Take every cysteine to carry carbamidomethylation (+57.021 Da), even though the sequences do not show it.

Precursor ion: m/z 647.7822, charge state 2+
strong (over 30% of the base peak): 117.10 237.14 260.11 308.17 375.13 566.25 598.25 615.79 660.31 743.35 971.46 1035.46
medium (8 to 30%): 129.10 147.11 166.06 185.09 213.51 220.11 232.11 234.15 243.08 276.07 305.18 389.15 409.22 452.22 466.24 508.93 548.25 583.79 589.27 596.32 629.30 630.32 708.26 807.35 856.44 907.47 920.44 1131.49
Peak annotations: 147.11 -> y1 +K, 234.15 -> y2 +S, 305.18 -> y3 +A, 452.22 -> y4 +M[Oxidation], 589.27 -> y5 +H, 660.31 -> y6 +A, 807.35 -> y7 +M[Oxidation], 920.44 -> y8 +L, 1035.46 -> y9 +D, 598.25 -> y10 2+ +C, 260.11 -> b2 +VC, 375.13 -> b3 +D, 129.10 -> y1-H2O, 596.32 -> y6-CH4SO, 743.35 -> y7-CH4SO, 856.44 -> y8-CH4SO, 971.46 -> y9-CH4SO, 1131.49 -> y10-CH4SO, 566.25 -> y10-CH4SO 2+, 232.11 -> a2, 615.79 -> parent-CH4SO 2+, 389.15 -> internal CDL
Call: VCDLM[Oxidation]AHM[Oxidation]ASK - 99%
Modified residues: oxidation on M5 and oxidation on M8; Chemical formula: C51H87N15O18S3; Calculated monoisotopic mass: 1293.5516 Da; Intensity explained: 57%; Backbone bonds with an ion: 10 of 10; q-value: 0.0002; Neutral mass: 1293.550 Da; Order not shown by the fragments: none

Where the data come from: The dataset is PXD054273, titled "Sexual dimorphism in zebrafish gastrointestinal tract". Sample organism: Danio rerio. Sample details: material: gastrointestinal tract. Protein digestion was performed with trypsin. Tandem mass spectra were obtained on Q Exactive HF by means of HCD fragmentation.